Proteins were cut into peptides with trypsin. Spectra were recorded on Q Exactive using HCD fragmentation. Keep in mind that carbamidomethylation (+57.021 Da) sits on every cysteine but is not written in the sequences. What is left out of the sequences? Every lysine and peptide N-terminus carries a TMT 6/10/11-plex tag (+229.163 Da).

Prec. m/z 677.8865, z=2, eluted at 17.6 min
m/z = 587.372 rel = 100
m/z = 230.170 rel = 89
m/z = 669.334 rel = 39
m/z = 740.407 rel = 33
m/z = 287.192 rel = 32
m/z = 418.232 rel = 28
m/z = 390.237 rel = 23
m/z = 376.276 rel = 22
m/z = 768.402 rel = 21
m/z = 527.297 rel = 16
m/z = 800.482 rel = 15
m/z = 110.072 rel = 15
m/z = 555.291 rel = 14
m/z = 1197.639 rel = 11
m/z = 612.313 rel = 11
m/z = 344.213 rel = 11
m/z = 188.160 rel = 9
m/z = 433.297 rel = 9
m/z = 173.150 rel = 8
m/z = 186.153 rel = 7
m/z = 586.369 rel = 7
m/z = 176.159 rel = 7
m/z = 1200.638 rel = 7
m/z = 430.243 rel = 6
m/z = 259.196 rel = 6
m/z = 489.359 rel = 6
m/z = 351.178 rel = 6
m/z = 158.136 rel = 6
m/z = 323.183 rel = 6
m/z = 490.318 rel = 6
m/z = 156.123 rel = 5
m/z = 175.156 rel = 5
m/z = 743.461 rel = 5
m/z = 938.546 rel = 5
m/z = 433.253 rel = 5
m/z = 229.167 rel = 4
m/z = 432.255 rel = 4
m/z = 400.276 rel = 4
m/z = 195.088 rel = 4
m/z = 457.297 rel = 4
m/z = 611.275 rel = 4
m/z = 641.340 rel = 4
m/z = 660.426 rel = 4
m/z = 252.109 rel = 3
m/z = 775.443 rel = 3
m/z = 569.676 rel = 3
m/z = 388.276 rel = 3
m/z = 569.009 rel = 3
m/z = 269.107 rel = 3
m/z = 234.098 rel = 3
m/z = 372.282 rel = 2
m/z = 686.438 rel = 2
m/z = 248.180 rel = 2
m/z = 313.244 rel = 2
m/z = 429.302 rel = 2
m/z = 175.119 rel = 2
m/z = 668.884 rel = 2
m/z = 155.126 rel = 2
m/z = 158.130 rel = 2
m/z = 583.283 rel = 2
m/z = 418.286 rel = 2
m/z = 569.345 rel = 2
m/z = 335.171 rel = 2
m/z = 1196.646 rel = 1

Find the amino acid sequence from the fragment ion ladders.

The precursor is at m/z 677.8865, its charge is 2+, and its neutral mass is 1353.758 Da.

Here is the y series, read from the C-terminus and starting from water plus a proton (19.018):
y1 376.276: +357.258 = K(+229.16)
y2 433.297: +57.021 = G
y3 490.318: +57.021 = G
y4 587.372: +97.054 = P
y5 686.438: +99.066 = V
y6 743.461: +57.023 = G
y7 800.482: +57.021 = G
Spacing between the final y ion and MH+: 554.28 = unidentified residues

Take a proton (1.007) as the start and read the b series from the N-terminus:
b1 287.192: +286.185 = G with the terminal +229.16
b2 418.232: +131.040 = M
b3 555.291: +137.059 = H
b4 612.313: +57.022 = G
b5 669.334: +57.021 = G
b6 768.402: +99.068 = V

Matched to GMHGGVPGGK, 1353.759 Da calc.

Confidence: 99%
Peaks accounted for: 110.072: imm(H); 195.088: internal HG; 230.170: whole tag; 252.109: internal HGG; 259.196: a1; 269.107: internal MH; 287.192: b1; 335.171: b5 2+; 351.178: internal HGGV; 376.276: y1; 390.237: a2; 418.232: b2; 433.297: y2; 490.318: y3; 527.297: a3; 555.291: b3; 587.372: y4; 612.313: b4; 641.340: a5; 668.884: precursor-H2O 2+; 669.334: b5; 686.438: y5; 740.407: a6; 743.461: y6; 768.402: b6; 800.482: y7